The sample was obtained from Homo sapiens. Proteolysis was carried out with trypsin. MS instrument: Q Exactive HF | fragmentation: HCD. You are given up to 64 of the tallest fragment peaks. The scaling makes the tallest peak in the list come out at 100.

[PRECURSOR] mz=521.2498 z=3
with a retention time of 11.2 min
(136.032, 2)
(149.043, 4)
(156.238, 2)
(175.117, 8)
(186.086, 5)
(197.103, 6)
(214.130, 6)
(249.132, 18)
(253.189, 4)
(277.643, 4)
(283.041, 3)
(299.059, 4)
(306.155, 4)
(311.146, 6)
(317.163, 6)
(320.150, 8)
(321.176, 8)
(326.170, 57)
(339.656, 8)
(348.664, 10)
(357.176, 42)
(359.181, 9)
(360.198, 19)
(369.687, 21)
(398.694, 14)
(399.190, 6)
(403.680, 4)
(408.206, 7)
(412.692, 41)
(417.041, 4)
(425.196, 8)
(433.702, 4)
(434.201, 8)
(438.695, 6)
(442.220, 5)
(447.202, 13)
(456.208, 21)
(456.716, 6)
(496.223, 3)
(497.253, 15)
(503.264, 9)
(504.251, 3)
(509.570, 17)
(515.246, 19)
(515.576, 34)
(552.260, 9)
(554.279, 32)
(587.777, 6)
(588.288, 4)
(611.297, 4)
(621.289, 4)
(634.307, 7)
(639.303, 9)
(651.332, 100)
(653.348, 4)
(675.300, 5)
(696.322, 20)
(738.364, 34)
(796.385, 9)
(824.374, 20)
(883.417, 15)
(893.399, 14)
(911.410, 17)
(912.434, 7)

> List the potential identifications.
GRHGSGSGQSPGHGQR [99%]

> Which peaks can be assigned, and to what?
y1	175.117
GQ internal	186.086
b2-NH3	197.103
b2	214.130
y4(2+)	249.132
y5(2+)	277.643
b7-H2O(2+)	311.146
b7(2+)	320.150
y6(2+)	326.170
b8-H2O(2+)	339.656
b8(2+)	348.664
y3	360.198
y7(2+)	369.687
b9-H2O(2+)	403.680
b4	408.206
b9(2+)	412.692
y8-NH3(2+)	425.196
b10-H2O(2+)	447.202
b10(2+)	456.208
b11-NH3(2+)	496.223
y4	497.253
p-H2O(3+)	515.246
p-NH3(3+)	515.576
b6	552.260
y5	554.279
a7	611.297
b7-H2O	621.289
y6-NH3	634.307
b7	639.303
y6	651.332
b8	696.322
y7	738.364
a9	796.385
b9	824.374
a10	883.417
b10-H2O	893.399
b10	911.410

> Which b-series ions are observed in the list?
b2, b4, b6, b7, b8, b9 and b10.